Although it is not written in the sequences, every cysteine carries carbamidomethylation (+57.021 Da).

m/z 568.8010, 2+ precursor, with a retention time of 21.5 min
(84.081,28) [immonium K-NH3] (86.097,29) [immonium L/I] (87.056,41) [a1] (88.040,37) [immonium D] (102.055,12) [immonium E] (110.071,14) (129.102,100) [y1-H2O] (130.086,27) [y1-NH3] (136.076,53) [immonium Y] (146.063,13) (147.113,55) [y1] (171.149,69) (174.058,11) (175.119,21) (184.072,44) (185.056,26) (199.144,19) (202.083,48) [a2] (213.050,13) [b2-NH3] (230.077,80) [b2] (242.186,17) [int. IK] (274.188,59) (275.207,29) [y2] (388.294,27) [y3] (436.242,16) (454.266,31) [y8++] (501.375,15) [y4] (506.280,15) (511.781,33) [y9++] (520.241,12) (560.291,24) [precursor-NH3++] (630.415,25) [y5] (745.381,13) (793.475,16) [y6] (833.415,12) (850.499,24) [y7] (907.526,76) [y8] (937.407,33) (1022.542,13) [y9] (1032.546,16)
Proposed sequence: NDGGYEIIKK
Confidence: 0.99
Other candidates: none close
Calculated mass: 1135.5873 Da; Matched intensity: 68%; Residues the ladder does not order: none

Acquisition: The digestion used trypsin. Spectra from Q Exactive HF.